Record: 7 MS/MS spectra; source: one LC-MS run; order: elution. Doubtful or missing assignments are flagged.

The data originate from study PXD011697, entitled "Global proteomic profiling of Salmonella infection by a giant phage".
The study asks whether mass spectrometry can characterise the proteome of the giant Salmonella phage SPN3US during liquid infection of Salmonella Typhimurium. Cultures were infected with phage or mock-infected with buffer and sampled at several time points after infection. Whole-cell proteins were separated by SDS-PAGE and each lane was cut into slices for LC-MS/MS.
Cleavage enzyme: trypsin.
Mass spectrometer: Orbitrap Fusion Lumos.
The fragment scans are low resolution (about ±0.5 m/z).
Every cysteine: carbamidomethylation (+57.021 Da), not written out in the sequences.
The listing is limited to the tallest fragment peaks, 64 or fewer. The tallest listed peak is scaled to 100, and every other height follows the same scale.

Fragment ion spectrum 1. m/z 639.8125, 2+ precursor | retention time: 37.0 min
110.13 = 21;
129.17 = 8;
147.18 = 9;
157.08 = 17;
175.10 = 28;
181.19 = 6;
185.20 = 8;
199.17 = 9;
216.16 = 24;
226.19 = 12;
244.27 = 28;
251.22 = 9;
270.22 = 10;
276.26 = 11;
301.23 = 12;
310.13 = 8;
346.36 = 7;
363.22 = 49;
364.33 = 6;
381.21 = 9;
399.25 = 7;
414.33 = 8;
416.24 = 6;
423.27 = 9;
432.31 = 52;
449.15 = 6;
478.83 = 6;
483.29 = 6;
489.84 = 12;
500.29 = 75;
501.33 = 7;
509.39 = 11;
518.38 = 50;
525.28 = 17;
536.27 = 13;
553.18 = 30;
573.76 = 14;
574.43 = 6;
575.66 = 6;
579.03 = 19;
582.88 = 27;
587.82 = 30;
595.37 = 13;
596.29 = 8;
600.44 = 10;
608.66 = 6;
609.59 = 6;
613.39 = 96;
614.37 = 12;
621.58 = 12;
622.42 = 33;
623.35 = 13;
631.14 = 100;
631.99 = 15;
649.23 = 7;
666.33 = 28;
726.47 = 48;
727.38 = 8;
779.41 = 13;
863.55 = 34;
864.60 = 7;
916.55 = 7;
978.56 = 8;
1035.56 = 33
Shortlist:
- NQ[+0.9840]GDHLLHSTR, probability 75%
- N[+0.9840]QGDHLLHSTR, probability 20%
These differ only in where the modification sits.
Assignments for the first candidate:
- imm. H, 110.13
- y1-H2O, 157.08
- y1, 175.10
- a2, 216.16
- b2-H2O, 226.19
- b2, 244.27
- y2, 276.26
- b3, 301.23
- y3, 363.22
- y3 M+1, 364.33
- b4-NH3, 399.25
- b4, 416.24
- y7 2+, 432.31
- y4-NH3, 483.29
- y8 2+, 489.84
- y4, 500.29
- y4 M+1, 501.33
- y9 2+, 518.38
- a5, 525.28
- b5-NH3, 536.27
- b5, 553.18
- y10 2+, 582.88
- y5-H2O, 595.37
- y5, 613.39
- y5 M+1, 614.37
- p-H2O 2+, 631.14
- b6-NH3, 649.23
- b6, 666.33
- y6, 726.47
- y6 M+1, 727.38
- b7, 779.41
- y7, 863.55
- y7 M+1, 864.60
- b8, 916.55
- y8, 978.56
- y9, 1035.56

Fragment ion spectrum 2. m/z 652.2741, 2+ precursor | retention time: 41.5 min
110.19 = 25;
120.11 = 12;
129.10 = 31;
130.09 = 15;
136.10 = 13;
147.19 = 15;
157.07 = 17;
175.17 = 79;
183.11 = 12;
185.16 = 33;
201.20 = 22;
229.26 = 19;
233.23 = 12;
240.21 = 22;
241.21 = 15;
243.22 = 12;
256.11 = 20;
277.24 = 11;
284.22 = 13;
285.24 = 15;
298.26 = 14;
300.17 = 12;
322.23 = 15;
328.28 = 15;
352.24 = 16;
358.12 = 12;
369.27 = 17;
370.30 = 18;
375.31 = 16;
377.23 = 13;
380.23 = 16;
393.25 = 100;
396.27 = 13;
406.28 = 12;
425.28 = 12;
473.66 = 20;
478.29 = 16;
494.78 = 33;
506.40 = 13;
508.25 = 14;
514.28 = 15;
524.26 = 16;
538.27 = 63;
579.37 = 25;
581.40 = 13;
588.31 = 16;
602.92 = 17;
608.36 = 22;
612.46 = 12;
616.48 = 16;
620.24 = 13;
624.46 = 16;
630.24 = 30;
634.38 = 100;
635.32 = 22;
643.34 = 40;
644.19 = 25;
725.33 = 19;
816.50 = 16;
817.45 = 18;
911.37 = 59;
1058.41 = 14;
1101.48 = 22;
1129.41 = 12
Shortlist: no peptide assigned

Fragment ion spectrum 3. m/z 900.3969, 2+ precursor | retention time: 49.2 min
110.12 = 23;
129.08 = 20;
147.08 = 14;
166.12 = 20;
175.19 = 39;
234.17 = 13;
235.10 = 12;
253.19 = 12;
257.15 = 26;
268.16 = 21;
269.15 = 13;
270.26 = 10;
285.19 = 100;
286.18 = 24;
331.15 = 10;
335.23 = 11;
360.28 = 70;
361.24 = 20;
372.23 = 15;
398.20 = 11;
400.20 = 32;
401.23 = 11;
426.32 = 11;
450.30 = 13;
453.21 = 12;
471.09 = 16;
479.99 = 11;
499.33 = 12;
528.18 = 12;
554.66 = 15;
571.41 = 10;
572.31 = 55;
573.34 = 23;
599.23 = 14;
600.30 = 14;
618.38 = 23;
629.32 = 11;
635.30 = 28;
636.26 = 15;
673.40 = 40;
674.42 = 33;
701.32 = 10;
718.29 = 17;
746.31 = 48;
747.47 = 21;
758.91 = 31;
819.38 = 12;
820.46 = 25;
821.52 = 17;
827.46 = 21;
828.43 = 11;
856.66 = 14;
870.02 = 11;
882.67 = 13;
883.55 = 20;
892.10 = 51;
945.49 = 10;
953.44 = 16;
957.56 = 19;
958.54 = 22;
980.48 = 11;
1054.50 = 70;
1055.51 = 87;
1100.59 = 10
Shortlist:
- FHDW[+31.9898]QPHFTPDNAR, probability 90%
Intensity explained: 49%
Assignments:
- imm. H, 110.12
- y1, 175.19
- a2, 257.15
- b2, 285.19
- y3, 360.28
- y3 M+1, 361.24
- a3, 372.23
- b3, 400.20
- b3 M+1, 401.23
- y5, 572.31
- y5 M+1, 573.34
- b4-H2O, 600.30
- b4, 618.38
- y6, 673.40
- a5, 718.29
- b5, 746.31
- b5 M+1, 747.47
- y7, 820.46
- y7 M+1, 821.52
- y8, 957.56
- b7, 980.48
- y9, 1054.50

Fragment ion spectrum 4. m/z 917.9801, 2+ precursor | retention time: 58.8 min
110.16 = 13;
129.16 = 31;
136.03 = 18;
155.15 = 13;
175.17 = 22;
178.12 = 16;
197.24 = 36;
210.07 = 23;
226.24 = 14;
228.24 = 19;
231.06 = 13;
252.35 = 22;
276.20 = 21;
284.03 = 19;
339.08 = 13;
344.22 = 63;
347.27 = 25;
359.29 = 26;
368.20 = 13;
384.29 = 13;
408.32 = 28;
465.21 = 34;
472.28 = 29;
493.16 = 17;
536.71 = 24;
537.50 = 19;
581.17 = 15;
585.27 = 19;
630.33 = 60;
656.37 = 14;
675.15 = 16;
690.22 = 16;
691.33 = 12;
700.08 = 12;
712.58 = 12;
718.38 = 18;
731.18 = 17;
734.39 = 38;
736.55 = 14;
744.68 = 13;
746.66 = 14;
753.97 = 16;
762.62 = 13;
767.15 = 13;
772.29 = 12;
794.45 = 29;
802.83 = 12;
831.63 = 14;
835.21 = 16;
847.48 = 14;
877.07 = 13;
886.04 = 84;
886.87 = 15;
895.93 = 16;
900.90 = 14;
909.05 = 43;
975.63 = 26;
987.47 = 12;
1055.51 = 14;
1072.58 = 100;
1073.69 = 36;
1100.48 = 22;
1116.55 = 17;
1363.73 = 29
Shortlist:
- [+26.0157]-LGM[+15.9949]KPGEAIEHPWVTK, probability 40%
- other, probability 60%
Assignments:
- imm. H, 110.16
- y1-H2O, 129.16
- b2, 197.24
- b3, 344.22
- y3, 347.27
- b4, 472.28
- y5, 630.33
- y13 2+, 746.66
- b14 2+, 794.45
- p-H2O 2+, 909.05
- y12, 1363.73

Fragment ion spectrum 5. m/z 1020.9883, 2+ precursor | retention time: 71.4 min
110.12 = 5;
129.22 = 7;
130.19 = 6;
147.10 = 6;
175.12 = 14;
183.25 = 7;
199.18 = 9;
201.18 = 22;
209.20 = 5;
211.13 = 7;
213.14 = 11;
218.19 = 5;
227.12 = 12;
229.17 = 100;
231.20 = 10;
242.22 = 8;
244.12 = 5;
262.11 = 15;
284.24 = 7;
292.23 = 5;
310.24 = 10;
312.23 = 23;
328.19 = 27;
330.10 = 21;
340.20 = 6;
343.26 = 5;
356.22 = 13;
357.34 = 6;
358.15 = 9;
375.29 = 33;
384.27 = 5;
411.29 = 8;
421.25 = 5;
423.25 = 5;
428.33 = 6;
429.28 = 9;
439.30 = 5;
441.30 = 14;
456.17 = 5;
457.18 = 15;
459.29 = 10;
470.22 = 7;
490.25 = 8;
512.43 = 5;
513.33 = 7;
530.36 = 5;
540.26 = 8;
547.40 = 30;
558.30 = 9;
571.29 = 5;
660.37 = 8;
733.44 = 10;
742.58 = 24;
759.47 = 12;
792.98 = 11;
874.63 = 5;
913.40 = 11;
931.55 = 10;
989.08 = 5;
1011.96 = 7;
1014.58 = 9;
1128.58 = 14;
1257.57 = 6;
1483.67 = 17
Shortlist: none found

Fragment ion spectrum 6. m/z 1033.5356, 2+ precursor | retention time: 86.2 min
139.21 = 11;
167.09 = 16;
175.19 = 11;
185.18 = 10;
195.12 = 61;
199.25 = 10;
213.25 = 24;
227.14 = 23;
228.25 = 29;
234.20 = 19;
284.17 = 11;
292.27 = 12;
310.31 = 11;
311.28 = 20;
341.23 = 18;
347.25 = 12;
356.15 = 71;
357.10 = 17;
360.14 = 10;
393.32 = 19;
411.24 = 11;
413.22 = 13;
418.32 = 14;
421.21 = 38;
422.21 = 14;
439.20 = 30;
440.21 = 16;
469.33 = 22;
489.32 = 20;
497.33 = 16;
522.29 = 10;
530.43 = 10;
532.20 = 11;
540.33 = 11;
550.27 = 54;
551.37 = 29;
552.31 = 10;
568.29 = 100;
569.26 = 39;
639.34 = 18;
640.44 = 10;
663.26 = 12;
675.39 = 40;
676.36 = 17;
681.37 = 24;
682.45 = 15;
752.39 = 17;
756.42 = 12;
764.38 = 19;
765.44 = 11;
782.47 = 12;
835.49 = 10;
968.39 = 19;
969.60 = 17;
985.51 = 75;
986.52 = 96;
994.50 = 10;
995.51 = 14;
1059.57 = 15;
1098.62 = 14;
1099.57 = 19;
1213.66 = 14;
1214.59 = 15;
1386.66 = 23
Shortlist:
- [+42.0106]-LGPEEITADIPNVGEAALSK, probability 75%
- other, probability 25%
Assignments:
- a2, 185.18
- b2-H2O, 195.12
- b2, 213.25
- y2, 234.20
- b3-H2O, 292.27
- b3, 310.31
- y3, 347.25
- a4, 411.24
- y4, 418.32
- b4-H2O, 421.21
- b4-H2O M+1, 422.21
- b4, 439.20
- y5, 489.32
- a5, 540.33
- b5-H2O, 550.27
- b5, 568.29
- b5 M+1, 569.26
- b6-H2O, 663.26
- y7, 675.39
- y7 M+1, 676.36
- b6, 681.37
- y8-H2O, 756.42
- b7-H2O, 764.38
- b7-H2O M+1, 765.44
- b7, 782.47
- b8-H2O, 835.49
- b9, 968.39
- y10, 985.51
- y11, 1098.62
- y12, 1213.66

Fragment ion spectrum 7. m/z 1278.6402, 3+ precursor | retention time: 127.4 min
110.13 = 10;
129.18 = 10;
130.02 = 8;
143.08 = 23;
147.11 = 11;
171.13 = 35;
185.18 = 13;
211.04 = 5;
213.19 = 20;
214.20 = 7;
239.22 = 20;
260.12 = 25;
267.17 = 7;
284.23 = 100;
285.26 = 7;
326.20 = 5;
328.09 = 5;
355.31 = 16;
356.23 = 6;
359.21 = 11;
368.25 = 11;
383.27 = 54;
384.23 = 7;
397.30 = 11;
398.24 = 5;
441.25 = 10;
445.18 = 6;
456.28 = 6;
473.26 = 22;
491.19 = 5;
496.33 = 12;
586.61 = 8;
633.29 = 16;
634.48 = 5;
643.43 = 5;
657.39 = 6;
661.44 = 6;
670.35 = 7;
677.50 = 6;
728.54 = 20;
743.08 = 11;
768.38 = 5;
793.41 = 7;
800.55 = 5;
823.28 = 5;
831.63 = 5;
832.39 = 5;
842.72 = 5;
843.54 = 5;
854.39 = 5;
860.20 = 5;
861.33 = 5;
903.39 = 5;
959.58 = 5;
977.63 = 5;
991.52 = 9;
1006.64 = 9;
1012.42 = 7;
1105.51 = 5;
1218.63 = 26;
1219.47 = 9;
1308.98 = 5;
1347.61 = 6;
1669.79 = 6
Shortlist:
- AVIVLDENDNVIFSQLVDEITHEPDYDAALNVLK, carrying a sodium ion in place of a proton (+21.982 Da) at an undetermined site, probability 90%
Assignments:
- imm. H, 110.13
- y1-H2O, 129.18
- a2, 143.08
- y1, 147.11
- b2, 171.13
- y2, 260.12
- b3, 284.23
- a4, 355.31
- y3, 359.21
- b4, 383.27
- b4 M+1, 384.23
- y4-NH3, 456.28
- y4, 473.26
- b5, 496.33
- y6, 657.39
- y7, 728.54
- y13 2+, 743.08
- y14 2+, 793.41
- b8, 854.39
- b9, 991.52
- y9, 1006.64
- b10, 1105.51
- y11, 1218.63
- y11 M+1, 1219.47
- y12, 1347.61
- y29 2+, 1669.79